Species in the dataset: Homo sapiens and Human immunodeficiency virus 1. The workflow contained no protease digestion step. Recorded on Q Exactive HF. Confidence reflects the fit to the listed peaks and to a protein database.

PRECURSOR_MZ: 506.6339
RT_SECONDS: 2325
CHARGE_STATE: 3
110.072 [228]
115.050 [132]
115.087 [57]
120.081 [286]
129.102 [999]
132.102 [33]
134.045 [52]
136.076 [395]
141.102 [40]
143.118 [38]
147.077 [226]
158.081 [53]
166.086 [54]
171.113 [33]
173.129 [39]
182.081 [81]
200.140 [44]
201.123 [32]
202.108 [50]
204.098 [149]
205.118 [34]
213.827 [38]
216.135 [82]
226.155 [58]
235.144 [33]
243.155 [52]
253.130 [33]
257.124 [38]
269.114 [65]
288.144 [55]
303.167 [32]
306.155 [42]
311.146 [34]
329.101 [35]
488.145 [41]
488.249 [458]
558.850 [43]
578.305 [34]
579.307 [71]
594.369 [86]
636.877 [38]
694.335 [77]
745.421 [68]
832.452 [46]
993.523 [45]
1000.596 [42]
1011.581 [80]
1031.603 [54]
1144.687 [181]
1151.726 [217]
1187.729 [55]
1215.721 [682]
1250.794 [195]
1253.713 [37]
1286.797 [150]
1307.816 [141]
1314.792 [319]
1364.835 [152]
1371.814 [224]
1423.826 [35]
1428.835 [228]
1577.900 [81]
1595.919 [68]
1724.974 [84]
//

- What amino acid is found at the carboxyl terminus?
  Residue: alanine (A).

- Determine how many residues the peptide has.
  15 amino acid residues.

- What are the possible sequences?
  SKKLTGRLM(+15.99)LAVGGA
Match probability: 0.99
Runners-up: none found

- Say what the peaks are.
  b11: 1215.72
b12: 1314.79
b14: 1428.84
y2: 147.08
b13: 1371.81
b11-64: 1151.73
b12-64: 1250.79
b10: 1144.69
b14-64: 1364.84
a12: 1286.80
y3: 204.10
b13-64: 1307.82
b2: 216.14
a11: 1187.73
b9: 1031.60
y4: 303.17

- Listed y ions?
  y2, y3 and y4.

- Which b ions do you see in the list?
  b2, b9, b10, b11, b12, b13 and b14.

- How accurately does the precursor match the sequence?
  The calculated m/z equals 506.6326; accordingly, the error equals +2.6 ppm.